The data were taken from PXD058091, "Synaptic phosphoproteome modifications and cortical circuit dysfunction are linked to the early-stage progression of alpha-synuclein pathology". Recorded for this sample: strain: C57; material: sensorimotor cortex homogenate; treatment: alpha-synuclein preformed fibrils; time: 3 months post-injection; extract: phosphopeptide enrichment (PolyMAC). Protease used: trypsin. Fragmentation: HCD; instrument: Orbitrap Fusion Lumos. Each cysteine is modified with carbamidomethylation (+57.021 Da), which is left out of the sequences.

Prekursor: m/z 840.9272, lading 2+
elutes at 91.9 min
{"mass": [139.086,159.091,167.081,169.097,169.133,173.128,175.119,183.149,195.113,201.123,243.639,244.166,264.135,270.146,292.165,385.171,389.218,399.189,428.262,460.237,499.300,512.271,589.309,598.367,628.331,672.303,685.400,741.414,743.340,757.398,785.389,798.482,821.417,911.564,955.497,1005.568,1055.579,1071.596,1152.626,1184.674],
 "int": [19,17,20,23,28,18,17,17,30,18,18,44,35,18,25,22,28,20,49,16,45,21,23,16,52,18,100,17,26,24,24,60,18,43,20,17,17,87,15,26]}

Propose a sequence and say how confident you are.
* SLS(+79.97)ELCLISVAPGVR | 0.90
* S(+79.97)LSELCLISVAPGVR | 0.05

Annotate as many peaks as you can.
{"int AP": 169.097, "a2": 173.128, "y1": 175.119, "b2": 201.123, "b3-H3PO4": 270.146, "b4-H3PO4": 399.189, "y4": 428.262, "y5": 499.300, "b5-H3PO4": 512.271, "y6": 598.367, "b6-H3PO4": 672.303, "y7": 685.400, "b7-H3PO4": 785.389, "y8": 798.482, "y9": 911.564, "y10": 1071.596, "y11": 1184.674}

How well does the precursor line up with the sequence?
m/z (calc) = 840.9232; error = +4.8 ppm.

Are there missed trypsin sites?
None were missed.

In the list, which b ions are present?
b2.